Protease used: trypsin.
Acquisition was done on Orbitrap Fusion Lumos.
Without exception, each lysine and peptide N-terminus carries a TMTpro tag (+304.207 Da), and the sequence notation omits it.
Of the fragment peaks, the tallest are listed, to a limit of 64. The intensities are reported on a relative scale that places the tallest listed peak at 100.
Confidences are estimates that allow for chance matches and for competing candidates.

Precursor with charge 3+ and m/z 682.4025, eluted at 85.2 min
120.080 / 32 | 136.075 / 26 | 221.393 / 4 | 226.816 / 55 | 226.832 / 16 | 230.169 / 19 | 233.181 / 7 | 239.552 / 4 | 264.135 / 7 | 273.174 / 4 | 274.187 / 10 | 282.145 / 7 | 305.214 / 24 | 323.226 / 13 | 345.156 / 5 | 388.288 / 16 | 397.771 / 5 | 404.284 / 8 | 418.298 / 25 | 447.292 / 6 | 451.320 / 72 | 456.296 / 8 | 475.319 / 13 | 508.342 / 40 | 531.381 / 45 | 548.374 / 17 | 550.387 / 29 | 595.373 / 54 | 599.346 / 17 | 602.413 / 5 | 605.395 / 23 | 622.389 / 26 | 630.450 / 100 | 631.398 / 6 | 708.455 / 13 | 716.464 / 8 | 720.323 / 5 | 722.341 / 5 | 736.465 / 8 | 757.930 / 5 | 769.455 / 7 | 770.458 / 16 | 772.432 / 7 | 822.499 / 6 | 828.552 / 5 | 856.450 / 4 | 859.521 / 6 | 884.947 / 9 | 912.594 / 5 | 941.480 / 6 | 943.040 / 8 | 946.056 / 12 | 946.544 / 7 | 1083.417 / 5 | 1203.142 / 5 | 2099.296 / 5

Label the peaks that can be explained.
120.080 (immonium F), 305.214 (intact tag), 418.298 (b1), 451.320 (y1), 508.342 (y2), 531.381 (b2), 595.373 (y3), 630.450 (b3), 708.455 (y4), 822.499 (y5), 828.552 (b5)

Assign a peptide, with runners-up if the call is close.
LLVPTTFM[+15.9949]NLSGK 99%